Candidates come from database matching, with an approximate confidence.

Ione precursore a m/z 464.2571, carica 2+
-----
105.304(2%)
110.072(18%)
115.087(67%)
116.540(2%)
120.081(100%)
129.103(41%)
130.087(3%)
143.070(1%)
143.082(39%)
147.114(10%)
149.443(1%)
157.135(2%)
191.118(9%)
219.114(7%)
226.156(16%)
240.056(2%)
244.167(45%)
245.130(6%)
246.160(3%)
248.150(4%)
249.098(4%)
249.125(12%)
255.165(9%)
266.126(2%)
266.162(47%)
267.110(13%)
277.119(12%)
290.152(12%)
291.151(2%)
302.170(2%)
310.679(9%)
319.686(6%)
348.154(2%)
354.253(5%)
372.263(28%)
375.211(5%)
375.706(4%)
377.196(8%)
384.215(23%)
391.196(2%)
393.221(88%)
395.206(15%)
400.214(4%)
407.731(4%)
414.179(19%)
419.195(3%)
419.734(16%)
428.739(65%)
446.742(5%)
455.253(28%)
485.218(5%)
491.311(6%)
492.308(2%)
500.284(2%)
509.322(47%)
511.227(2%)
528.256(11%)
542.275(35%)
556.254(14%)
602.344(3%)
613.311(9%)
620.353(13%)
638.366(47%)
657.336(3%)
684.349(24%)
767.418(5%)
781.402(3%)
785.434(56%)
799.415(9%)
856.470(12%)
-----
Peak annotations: 147.114: y1; 244.167: y2; 372.263: y3; 509.322: y4; 255.165: y4^2; 638.366: y5; 319.686: y5^2; 785.434: y6; 393.221: y6^2; 856.470: y7; 428.739: y7^2; 143.082: b2; 290.152: b3; 419.195: b4; 556.254: b5; 684.349: b6; 781.402: b7; 129.103: y1-H2O; 130.087: y1-NH3; 226.156: y2-H2O; 354.253: y3-H2O; 491.311: y4-H2O; 620.353: y5-H2O; 310.679: y5-H2O^2; 767.418: y6-H2O; 384.215: y6-H2O^2; 419.734: y7-H2O^2; 115.087: a2; 528.256: a5; 455.253: p-H2O^2; 191.118: int. AF-CO; 219.114: int. AF; 249.098: int. EH-H2O; 249.125: int. FE-CO; 266.162: int. HK; 267.110: int. EH; 277.119: int. FE; 348.154: int. AFE; 377.196: int. EHK-H2O; 395.206: int. EHK; 414.179: int. FEH; 485.218: int. AFEH; 542.275: int. FEHK; 110.072: Imm-H; 120.081: Imm-F
Proposed peptide: AAFEHKPK (confidence 99%)
Modified residues: none
Molecular formula: C43H66N12O11
Calculated mass: 926.4974 Da
Explained intensity: 93%
Bond coverage: 7 of 7
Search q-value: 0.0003
Observed mass: 926.500 Da
Order taken from the database: none

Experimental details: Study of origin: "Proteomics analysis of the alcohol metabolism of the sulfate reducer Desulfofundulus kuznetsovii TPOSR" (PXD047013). Material from Desulfofundulus sp. TPOSR was analysed. Sample details: strain: TPOSR (DSM 110707); genome: GCF_011393055.1; material: cells; treatment: lactate (20 mM) as electron donor; time: mid-exponential phase. The protease here was trypsin. Fragmentation by HCD; spectra measured on Orbitrap Exploris 480.